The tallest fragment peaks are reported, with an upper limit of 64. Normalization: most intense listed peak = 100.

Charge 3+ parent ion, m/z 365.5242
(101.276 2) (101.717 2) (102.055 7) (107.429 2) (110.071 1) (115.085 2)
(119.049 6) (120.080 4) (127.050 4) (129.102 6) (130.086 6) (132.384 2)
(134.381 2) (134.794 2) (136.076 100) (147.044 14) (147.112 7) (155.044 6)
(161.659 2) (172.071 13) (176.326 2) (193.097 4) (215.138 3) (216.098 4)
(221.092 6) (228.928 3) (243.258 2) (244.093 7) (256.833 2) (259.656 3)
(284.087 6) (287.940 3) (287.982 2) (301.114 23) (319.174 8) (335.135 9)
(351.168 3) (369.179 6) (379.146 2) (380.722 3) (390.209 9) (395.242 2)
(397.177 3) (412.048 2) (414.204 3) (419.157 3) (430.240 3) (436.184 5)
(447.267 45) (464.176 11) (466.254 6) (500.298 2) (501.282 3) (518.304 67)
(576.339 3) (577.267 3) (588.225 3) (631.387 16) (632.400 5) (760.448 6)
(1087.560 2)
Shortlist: {"YGNELAGSRK": "99%"}
Formula: C46H75N15O16
Monoisotopic mass: 1093.5516 Da
Cleavages seen: 7 of 9
Measured neutral mass: 1093.551 Da
Residues whose order the peaks leave open: G7-R9
Assignments: 102.06: imm(E) | 129.10: y1-H2O | 130.09: y1-NH3 | 136.08: imm(Y) | 147.11: y1 | 172.07: int GN | 193.10: a2 | 216.10: int AGS | 221.09: b2 | 244.09: int NE | 259.66: y5(2+) | 301.11: int GNE | 335.14: b3 | 380.72: y7(2+) | 430.24: y4-NH3 | 436.18: a4 | 447.27: y4 | 464.18: b4 | 466.25: y9(2+) | 500.30: y5-H2O | 501.28: y5-NH3 | 518.30: y5 | 577.27: b5 | 631.39: y6

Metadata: Biological source: Homo sapiens. The enzyme used for digestion was trypsin. Fragmentation type: HCD.